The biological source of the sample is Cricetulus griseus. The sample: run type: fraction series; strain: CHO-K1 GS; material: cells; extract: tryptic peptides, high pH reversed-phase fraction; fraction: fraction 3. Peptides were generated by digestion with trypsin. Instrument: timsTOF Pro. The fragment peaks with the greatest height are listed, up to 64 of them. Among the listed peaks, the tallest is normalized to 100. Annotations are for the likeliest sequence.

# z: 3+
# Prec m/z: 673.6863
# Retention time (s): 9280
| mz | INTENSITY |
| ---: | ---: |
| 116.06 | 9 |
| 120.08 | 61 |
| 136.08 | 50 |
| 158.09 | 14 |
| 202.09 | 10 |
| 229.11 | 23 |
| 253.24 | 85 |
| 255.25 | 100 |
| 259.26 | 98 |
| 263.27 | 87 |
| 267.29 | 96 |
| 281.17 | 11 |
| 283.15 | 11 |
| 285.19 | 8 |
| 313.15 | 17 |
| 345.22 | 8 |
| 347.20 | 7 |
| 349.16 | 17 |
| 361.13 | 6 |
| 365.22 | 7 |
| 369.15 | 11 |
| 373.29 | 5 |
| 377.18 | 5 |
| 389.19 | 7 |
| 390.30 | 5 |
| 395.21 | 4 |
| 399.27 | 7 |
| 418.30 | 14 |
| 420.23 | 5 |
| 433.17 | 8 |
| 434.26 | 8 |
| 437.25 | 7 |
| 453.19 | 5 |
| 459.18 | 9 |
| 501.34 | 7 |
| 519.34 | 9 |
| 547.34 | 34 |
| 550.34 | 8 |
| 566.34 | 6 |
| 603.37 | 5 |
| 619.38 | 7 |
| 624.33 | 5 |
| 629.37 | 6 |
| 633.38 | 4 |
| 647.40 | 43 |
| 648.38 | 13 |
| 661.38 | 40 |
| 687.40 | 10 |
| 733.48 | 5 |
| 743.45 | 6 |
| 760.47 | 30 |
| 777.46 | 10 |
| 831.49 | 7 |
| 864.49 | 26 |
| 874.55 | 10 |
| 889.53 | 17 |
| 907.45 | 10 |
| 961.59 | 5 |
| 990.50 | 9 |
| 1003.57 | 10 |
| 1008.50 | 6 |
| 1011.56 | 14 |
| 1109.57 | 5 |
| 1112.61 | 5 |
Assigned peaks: imm(F) = 120.08, imm(Y) = 136.08, y1-NH3 = 158.09, a1 = 390.30, b1 = 418.30, y3 = 437.25, a2 = 519.34, b2 = 547.34, y4 = 550.34, b3 = 661.38, y6 = 777.46, y7 = 864.49, b5 = 907.45, b6-H2O = 990.50, b6 = 1008.50, y8 = 1011.56, y9 = 1112.61
Putative peptide: (+304.21)-IENMDTFSNLLYVR (99%)
Mass error: -4.8 ppm; Share of listed intensity explained: 27%; Cleavages seen: 9 of 13